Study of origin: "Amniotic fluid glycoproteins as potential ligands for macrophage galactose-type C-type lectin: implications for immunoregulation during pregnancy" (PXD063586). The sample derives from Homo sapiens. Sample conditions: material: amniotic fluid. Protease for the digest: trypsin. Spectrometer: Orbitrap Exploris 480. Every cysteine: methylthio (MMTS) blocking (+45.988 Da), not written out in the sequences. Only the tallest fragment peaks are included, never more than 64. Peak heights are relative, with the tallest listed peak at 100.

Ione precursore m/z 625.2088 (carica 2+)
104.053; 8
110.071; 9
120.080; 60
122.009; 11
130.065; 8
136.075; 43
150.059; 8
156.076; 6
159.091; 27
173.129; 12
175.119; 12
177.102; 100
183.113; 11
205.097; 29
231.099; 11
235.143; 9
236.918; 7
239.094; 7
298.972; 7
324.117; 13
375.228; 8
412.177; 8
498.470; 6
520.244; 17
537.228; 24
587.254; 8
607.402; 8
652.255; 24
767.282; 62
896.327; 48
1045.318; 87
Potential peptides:
- GFCEDDNVCR [99%]
Elemental formula: C47H72N14O18S4
Calculated mass: 1248.4032 Da
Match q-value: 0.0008
Protein match: Protein delta homolog 1 (DLK1, P80370)
Protein positions: 35-44
Species: Homo sapiens
Neutral mass: 1248.403 Da
Cleavage: one end was not made by the enzyme
Explained peaks:
104.053; 8 "?"
110.071; 9 "?"
120.080; 60 "F immonium"
122.009; 11 "?"
130.065; 8 "?"
136.075; 43 "?"
150.059; 8 "?"
156.076; 6 "?"
159.091; 27 "?"
173.129; 12 "?"
175.119; 12 "y(1)"
177.102; 100 "a(2)"
183.113; 11 "?"
205.097; 29 "b(2)"
231.099; 11 "?"
235.143; 9 "?"
236.918; 7 "?"
239.094; 7 "?"
298.972; 7 "?"
324.117; 13 "y(2)"
375.228; 8 "?"
412.177; 8 "?"
498.470; 6 "?"
520.244; 17 "?"
537.228; 24 "y(4)"
587.254; 8 "?"
607.402; 8 "?"
652.255; 24 "y(5)"
767.282; 62 "y(6)"
896.327; 48 "y(7)"
1045.318; 87 "y(8)"